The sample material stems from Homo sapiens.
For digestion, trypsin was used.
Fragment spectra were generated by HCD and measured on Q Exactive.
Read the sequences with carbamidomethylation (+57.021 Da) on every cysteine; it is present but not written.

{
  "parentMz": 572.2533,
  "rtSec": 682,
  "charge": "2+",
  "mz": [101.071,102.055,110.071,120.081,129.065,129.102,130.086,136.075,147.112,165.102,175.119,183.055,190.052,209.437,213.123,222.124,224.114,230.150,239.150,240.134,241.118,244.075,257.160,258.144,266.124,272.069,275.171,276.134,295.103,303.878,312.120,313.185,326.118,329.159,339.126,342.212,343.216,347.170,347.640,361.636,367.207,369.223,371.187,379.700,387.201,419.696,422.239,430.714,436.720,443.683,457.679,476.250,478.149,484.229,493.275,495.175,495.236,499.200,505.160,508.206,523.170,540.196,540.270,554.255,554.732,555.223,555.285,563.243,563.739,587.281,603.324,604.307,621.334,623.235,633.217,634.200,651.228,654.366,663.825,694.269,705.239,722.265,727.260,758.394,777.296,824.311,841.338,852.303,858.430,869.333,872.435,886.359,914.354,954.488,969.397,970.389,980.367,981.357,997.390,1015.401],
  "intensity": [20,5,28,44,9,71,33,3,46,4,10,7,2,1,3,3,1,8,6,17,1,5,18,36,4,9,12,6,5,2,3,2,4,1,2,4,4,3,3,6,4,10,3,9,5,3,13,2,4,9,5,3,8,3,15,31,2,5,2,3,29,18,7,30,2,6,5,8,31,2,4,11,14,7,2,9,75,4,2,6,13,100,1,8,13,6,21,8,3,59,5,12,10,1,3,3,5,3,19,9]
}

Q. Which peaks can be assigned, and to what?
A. 101.071 immonium Q | 110.071 immonium H | 120.081 immonium F | 129.102 y1-H2O | 130.086 y1-NH3 | 147.112 y1 | 244.075 a2 | 257.160 y2-H2O | 258.144 y2-NH3 | 266.124 internal HQ | 272.069 b2 | 275.171 y2 | 276.134 internal FQ | 326.118 b5^2+ | 347.170 internal QAF | 361.636 b6^2+ | 371.187 y6-NH3^2+ | 379.700 y6^2+ | 422.239 y3 | 436.720 y7^2+ | 476.250 y4-NH3 | 484.229 internal HQAF | 493.275 y4 | 495.175 a4 | 499.200 b8^2+ | 505.160 b4-H2O | 523.170 b4 | 540.196 internal CNHQ | 563.243 prec-H2O^2+ | 563.739 prec-NH3^2+ | 604.307 y5-NH3 | 621.334 y5 | 623.235 a5 | 633.217 b5-H2O | 634.200 b5-NH3 | 651.228 b5 | 694.269 a6 | 705.239 b6-NH3 | 722.265 b6 | 758.394 y6 | 841.338 a7 | 852.303 b7-NH3 | 869.333 b7 | 872.435 y7 | 969.397 a8 | 980.367 b8-NH3 | 997.390 b8

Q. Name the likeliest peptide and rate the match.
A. [Gln->pyro-Glu]-QCNHQAFQK
Assignment confidence: confident, 99%

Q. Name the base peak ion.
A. You are looking at b6 at m/z 722.265, which corresponds to the first 6 residues (QCNHQA), charge 1+.

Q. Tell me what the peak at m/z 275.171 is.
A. m/z 275.171 = y2; the last 2 residues (QK), charge 1+.

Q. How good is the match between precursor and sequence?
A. Calculated m/z: 572.2536; error: -0.6 ppm.